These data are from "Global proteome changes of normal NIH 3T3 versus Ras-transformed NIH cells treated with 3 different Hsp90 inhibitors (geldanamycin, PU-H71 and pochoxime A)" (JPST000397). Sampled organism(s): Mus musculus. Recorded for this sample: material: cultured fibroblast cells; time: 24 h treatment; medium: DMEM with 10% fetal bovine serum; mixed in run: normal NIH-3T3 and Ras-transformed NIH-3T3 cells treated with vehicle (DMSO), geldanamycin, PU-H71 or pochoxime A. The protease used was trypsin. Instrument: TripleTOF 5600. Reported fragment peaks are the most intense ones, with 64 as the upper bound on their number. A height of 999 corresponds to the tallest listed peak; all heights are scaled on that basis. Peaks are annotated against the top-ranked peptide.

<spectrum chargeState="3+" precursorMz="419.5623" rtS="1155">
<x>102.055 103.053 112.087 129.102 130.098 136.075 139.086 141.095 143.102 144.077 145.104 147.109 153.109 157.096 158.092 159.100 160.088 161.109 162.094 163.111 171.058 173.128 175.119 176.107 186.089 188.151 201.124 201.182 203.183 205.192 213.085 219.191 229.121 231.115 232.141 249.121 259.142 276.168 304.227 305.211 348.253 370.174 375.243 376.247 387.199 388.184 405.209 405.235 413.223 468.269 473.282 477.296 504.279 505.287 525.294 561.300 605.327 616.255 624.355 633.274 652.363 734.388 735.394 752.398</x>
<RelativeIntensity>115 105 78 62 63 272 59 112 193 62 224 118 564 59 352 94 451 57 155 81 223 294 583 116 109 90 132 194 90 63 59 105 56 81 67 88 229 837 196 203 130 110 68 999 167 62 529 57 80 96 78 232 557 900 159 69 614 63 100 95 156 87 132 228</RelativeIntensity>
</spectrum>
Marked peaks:
175.119,y1
276.168,y2
405.209,y3
504.279,y4
605.327,y5
752.398,y6
376.247,b1
505.287,b2
652.363,b3
158.092,y1-17
259.142,y2-17
387.199,y3-18
388.184,y3-17
734.388,y6-18
735.394,b4-18
348.253,a1
477.296,a2
173.128,TV-28 internal
201.124,TV internal
229.121,VE internal
102.055,imm(E)
112.087,imm(R-17)
305.211,tag ion
Best candidate: [iTRAQ8plex]-AEFTVETR
Estimated probability: 0.99
Modified residues: an iTRAQ 8-plex tag on the N-terminus
Elemental formula: C48[13C]7H89N14[15N]O18
Theoretical neutral mass: 1255.6715 Da
Explained intensity: 60%
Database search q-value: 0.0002
Protein: Filamin-A (Flna, Q8BTM8)